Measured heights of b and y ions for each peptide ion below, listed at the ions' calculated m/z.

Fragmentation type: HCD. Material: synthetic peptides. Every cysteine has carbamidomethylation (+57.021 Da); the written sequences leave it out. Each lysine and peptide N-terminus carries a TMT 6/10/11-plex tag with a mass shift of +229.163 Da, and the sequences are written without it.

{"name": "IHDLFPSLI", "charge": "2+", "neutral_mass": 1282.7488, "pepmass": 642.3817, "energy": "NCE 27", "data": [[855.493, 1.00, "b5"], [429.271, 0.63, "y4"], [428.250, 0.37, "b5++"], [520.292, 0.32, "b7++"], [708.424, 0.25, "b4"], [245.186, 0.13, "y2"], [354.716, 0.13, "b4++"], [476.776, 0.11, "b6++"], [576.834, 0.10, "b8++"], [595.340, 0.09, "b3"], [576.339, 0.07, "y5"], [1039.577, 0.07, "b7"], [132.102, 0.02, "y1"], [332.218, 0.02, "y3"], [343.254, 0.02, "b1"], [480.313, 0.02, "b2"]]}

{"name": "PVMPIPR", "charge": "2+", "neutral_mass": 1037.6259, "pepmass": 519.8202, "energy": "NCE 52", "data": [[426.291, 1.00, "b2"], [557.332, 0.68, "b3"], [272.172, 0.45, "y2"], [175.119, 0.35, "y1"], [482.309, 0.16, "y4"], [327.223, 0.08, "b1"], [613.349, 0.05, "y5"], [385.256, 0.02, "y3"], [654.385, 0.02, "b4"], [712.417, 0.02, "y6"]]}

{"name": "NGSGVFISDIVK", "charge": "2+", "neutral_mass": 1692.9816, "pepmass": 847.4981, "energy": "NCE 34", "data": [[376.276, 1.00, "y1"], [588.428, 0.80, "y3"], [1106.568, 0.44, "b9"], [644.357, 0.43, "b5"], [475.344, 0.38, "y2"], [344.213, 0.36, "b1"], [791.425, 0.36, "b6"], [790.487, 0.34, "y5"], [904.509, 0.23, "b7"], [488.267, 0.22, "b3"], [545.288, 0.22, "b4"], [1050.640, 0.21, "y7"], [401.235, 0.17, "b2"], [903.571, 0.15, "y6"], [703.455, 0.12, "y4"], [1219.652, 0.12, "b10"], [1318.720, 0.12, "b11"], [1350.783, 0.07, "y11"], [991.541, 0.06, "b8"], [1206.729, 0.06, "y9"], [1149.708, 0.03, "y8"], [1293.762, 0.03, "y10"]]}

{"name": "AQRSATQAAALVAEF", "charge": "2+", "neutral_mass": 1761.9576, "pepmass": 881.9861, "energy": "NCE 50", "data": [[486.775, 1.00, "b7++"], [522.293, 0.87, "b8++"], [557.812, 0.48, "b9++"], [301.207, 0.22, "b1"], [166.086, 0.20, "y1"], [429.266, 0.14, "b2"], [844.484, 0.10, "b6"], [1114.617, 0.09, "b9"], [972.542, 0.08, "b7"], [593.331, 0.07, "b10++"], [799.447, 0.07, "b14++"], [1043.579, 0.07, "b8"], [585.367, 0.06, "b3"], [743.436, 0.05, "b5"], [1185.654, 0.05, "b10"]]}